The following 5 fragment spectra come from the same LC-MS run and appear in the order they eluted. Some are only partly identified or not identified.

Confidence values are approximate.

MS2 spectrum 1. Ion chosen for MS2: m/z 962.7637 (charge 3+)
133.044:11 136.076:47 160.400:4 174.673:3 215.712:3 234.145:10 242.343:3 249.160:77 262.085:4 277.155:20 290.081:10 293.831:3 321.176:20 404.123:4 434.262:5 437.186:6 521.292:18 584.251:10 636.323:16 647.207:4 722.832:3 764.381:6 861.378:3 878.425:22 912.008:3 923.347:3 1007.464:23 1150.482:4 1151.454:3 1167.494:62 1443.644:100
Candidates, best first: not identified

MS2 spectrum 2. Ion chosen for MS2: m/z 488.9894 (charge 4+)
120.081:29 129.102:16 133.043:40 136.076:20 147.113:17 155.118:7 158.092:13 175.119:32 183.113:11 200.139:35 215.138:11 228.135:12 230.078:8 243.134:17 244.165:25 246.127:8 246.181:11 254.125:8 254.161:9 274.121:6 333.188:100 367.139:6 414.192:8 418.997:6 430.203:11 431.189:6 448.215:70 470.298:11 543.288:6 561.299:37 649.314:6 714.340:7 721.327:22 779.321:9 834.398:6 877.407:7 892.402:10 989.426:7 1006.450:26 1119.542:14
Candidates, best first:
* NLNEKDYELLC(+57.02)LDGTR (0.99)
Error: -1.3 ppm
Peaks accounted for:
333.188 y3
448.215 y4
133.043 Imm-C(cam)
561.299 y5
200.139 a2
175.119 y1
1006.450 b8
721.327 y6
136.076 Imm-Y
243.134 internal EL
1119.542 b9
158.092 y1-NH3
228.135 b2
430.203 y4-H2O
215.138 internal EL-CO
246.127 internal LC(+57.02)-CO
877.407 b7
714.340 b6
989.426 b8-NH3
543.288 y5-H2O
431.189 y4-NH3
274.121 internal LC(+57.02)

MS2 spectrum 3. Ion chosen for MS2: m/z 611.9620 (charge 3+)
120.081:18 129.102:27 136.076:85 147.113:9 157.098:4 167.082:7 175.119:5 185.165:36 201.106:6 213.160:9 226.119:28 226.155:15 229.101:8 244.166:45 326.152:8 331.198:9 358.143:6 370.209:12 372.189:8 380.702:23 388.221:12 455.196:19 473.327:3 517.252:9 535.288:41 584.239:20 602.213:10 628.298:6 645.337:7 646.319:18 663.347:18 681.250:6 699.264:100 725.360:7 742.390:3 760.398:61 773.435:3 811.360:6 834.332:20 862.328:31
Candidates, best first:
* LVPPMEEDYPQFGSPK (0.99)
Error: -0.7 ppm
Peaks accounted for:
699.264 internal PPMEED
136.076 Imm-Y
760.398 y7
244.166 y2
535.288 y5
185.165 a2
226.119 internal PQ
129.102 y1-H2O
380.702 y7²⁺
584.239 internal PPMEE
455.196 internal PPME
646.319 y6-NH3
120.081 Imm-F
663.347 y6
226.155 y2-H2O
388.221 y4
370.209 y4-H2O
602.213 internal PMEED
331.198 y3
147.113 y1
213.160 b2
229.101 internal PM
372.189 y7-NH3²⁺
326.152 internal PPM
645.337 y6-H2O
811.360 y14²⁺
358.143 internal PME
201.106 internal PM-CO
157.098 y3-H2O²⁺
742.390 y7-H2O

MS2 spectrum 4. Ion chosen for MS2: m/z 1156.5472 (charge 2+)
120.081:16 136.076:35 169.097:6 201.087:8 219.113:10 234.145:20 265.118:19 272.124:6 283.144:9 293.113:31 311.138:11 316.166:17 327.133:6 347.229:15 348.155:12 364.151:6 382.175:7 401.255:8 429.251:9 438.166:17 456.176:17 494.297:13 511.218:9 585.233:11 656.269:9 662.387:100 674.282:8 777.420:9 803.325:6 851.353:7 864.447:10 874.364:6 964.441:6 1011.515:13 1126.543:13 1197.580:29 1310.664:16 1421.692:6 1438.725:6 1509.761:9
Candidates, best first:
* EYYFAEAQIADFSDPAFISK (0.99)
Error: +4.9 ppm
Peaks accounted for:
662.387 y6
136.076 Imm-Y
293.113 b2
1197.580 y11
234.145 y2
265.118 a2
316.166 internal PAF
438.166 b3-H2O
456.176 b3
120.081 Imm-F
1310.664 y12
347.229 y3
494.297 y4
1011.515 y9
1126.543 y10
348.155 internal FAE
311.138 internal YF
585.233 b4-H2O
864.447 y8
219.113 internal FA
283.144 internal YF-CO
1509.761 y14
777.420 y7
429.251 internal PAFI
656.269 b5-H2O
511.218 internal YFAE
201.087 internal AE
674.282 b5
382.175 internal YFA
874.364 b7
169.097 internal PA
1421.692 y13-NH3
1438.725 y13
327.133 internal YY
803.325 b6
272.124 internal AEA

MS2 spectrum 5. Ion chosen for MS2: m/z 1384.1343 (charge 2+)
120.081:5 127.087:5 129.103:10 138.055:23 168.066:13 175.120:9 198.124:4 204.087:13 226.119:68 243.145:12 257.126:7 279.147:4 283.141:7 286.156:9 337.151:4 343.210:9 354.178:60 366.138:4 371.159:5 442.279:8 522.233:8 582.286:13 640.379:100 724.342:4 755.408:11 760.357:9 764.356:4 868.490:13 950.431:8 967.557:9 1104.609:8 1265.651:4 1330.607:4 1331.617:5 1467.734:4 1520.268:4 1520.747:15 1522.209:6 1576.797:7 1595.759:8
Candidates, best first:
* (-17.03)-QAPGQGLEWMGWISAYNGNTNYAQK (0.90)
Error: +1.6 ppm
Peaks accounted for:
129.103 y1-H2O
522.233 b6
1595.759 b15
950.431 b9
1331.617 y12 13C
337.151 b4
764.356 b8
1330.607 y12

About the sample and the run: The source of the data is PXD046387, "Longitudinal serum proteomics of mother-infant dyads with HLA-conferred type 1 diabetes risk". The sample was obtained from Homo sapiens. Proteolysis: trypsin. Which instrument and fragmentation? Q Exactive HF and HCD.